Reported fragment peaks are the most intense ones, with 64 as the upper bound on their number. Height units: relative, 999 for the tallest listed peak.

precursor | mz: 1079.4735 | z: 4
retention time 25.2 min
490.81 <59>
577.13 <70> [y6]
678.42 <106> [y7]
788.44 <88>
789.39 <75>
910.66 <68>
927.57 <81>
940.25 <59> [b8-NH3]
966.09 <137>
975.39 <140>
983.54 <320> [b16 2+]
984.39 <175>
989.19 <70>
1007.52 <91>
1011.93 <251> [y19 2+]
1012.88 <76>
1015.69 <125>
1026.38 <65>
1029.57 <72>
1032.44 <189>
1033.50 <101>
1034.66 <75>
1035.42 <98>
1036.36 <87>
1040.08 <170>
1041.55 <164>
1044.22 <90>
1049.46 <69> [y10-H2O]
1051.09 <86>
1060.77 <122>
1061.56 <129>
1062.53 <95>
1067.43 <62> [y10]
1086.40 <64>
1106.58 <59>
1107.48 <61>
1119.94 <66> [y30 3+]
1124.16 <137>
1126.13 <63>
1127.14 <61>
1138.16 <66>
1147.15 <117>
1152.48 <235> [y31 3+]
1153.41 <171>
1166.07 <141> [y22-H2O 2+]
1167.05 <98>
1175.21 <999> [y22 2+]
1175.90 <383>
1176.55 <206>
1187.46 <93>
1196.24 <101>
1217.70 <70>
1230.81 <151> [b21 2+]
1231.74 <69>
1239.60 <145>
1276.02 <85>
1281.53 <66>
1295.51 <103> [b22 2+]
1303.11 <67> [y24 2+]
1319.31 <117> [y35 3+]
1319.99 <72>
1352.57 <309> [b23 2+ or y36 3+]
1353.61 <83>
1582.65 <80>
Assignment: MQVDQEEPHTEEQQQQPQTPAENKAESEEMETSQAGSK via the M+1 peak
Match confidence: weak
Runners-up: MQ[Deamidated]VDQEEPHTEEQQQQPQTPAENKAESEEMETSQAGSK [very weak]; MQVDQEEPHTEEQ[Deamidated]QQQPQTPAENKAESEEMETSQAGSK [very weak]; MQVDQ[Deamidated]EEPHTEEQQQQPQTPAENKAESEEMETSQAGSK [very weak]

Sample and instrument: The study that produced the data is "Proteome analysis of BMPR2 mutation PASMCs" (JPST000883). This one is from Mus musculus. Experimental condition: material: pulmonary artery smooth muscle cells; treatment: hypoxia. Digested with trypsin. Run on Orbitrap Fusion ETD. Fragment m/z values are accurate only to about 0.5.